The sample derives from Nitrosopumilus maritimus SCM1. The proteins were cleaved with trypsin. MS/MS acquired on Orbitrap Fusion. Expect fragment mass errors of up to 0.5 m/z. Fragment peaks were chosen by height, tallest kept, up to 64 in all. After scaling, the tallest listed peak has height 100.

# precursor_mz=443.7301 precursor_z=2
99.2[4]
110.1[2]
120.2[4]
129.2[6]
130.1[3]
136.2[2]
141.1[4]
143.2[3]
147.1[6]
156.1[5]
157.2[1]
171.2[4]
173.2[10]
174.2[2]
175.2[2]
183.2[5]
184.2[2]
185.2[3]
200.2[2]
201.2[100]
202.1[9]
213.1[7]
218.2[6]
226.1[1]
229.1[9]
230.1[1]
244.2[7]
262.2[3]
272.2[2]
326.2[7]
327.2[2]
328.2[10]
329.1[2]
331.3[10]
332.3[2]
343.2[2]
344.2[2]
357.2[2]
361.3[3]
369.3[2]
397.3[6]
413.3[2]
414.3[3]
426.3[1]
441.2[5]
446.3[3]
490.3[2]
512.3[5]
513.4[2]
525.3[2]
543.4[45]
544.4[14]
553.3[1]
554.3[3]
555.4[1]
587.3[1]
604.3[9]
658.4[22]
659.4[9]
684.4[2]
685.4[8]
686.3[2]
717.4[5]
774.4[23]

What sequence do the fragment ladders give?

The uncharged mass of the precursor at m/z 443.7301 (2+) is 885.446 Da.

Take water plus a proton (19.018) as the start and read the y series from the C-terminus:
y1 147.1: +128.1 = K/Q
y2 218.2: +71.1 = A
y3 331.3: +113.1 = L/I
y4 446.3: +115.0 = D
y5 543.4: +97.1 = P
y6 658.4: +115.0 = D
MH+ minus the last y ion: 228.1 = a gap consistent with D + L/I, or E + V, or M + P, or N + N

b ions: N-terminus first, starting mass one proton (1.007):
b2 229.1: +228.1 = a gap consistent with D + L/I, or E + V, or M + P, or N + N
b3 344.2: +115.1 = D
b4 441.2: +97.0 = P

Together the steps give <228.1>DPDLA(K/Q), with each open stretch written as its mass. Leu and Ile weigh the same, so both are written L.

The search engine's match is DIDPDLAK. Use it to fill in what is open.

DI weighs 228.111, for the gap of 228.1.
Total: 885.444 Da calculated, 885.446 Da from the precursor.

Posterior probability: 99%
What each peak is: y1-H2O (129.2), y1 (147.1), a2 (201.2), y2 (218.2), b2 (229.1), b3-H2O (326.2), y3 (331.3), b3 (344.2), a4 (413.3), b4 (441.2), y4 (446.3), y5-H2O (525.3), y5 (543.4), y5 iso1 (544.4), y6 (658.4), y6 iso1 (659.4)